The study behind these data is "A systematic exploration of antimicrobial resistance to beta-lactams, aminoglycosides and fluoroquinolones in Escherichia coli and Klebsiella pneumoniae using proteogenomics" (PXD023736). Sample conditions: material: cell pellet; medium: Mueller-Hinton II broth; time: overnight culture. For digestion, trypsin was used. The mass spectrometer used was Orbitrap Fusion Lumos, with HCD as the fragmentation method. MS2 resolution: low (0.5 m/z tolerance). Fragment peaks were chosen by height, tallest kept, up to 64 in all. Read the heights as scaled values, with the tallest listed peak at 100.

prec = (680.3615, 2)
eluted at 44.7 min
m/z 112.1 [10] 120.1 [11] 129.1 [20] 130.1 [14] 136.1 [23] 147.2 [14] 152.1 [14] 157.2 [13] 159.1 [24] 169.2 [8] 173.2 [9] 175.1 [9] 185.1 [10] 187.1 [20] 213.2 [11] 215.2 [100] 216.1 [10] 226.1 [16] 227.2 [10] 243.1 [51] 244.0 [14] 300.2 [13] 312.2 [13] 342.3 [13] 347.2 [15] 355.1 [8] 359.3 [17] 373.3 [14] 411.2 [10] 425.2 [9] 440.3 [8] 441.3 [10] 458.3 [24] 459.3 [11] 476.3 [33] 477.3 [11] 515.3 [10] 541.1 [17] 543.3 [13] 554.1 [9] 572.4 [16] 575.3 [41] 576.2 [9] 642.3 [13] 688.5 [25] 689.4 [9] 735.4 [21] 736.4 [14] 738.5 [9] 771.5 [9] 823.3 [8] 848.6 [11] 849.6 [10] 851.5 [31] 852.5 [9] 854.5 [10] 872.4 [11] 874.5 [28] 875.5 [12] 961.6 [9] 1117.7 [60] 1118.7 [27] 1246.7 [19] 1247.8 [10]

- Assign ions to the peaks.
  y1-H2O 129.1, y1 147.2, immonium W 159.1, a2 215.2, b2 243.1, b3 300.2, y3 347.2, a5 or y4-H2O 458.3, y4 476.3, y4 isotope 477.3, y5 575.3, y5 isotope 576.2, y6 688.5, y6 isotope 689.4, y7 874.5, y7 isotope 875.5, y10 1117.7, y10 isotope 1118.7, y11 1246.7, y11 isotope 1247.8

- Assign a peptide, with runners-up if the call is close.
  IEGGEWLVETVK [99%]

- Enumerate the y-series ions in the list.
  y1, y3, y4, y5, y6, y7, y10 and y11.

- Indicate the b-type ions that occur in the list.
  b2 and b3.

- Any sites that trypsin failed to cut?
  No, none.